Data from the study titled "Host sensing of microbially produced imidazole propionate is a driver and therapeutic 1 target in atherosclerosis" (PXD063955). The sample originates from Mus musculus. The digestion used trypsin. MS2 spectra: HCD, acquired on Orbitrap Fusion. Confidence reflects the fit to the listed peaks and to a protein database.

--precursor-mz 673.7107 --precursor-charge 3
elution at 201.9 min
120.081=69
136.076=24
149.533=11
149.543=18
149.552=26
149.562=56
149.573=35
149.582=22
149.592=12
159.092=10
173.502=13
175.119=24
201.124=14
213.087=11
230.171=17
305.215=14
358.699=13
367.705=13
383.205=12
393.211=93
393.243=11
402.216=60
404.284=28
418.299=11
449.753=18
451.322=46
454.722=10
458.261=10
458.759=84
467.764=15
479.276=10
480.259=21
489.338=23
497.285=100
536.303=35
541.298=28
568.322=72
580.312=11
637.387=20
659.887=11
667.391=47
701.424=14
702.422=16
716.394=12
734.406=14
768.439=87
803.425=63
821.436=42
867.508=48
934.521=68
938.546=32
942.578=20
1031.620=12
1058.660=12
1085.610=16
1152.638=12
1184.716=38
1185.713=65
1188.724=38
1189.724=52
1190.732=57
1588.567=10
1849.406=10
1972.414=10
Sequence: (tmtpro)-SSGPTSLFAVTVAPPGAR (confidence 0.99)
Formula: C84[13C]7H148N22[15N]2O27 | Calculated monoisotopic mass: 2018.1121 Da | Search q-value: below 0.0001 | Organism: Mus musculus | Precursor neutral mass: 2018.110 Da
Interpreted peaks: imm(F) = 120.081, y1 = 175.119, int. SL = 201.124, intact tag = 305.215, y4-NH3 = 383.205, b2 = 479.276, y5-NH3 = 480.259, y5 = 497.285, b3 = 536.303, y6 = 568.322, y7 = 667.391, b5-H2O = 716.394, b5 = 734.406, y8 = 768.439, b6-H2O = 803.425, b6 = 821.436, y9 = 867.508, b7 = 934.521, y10 = 938.546, y11 = 1085.610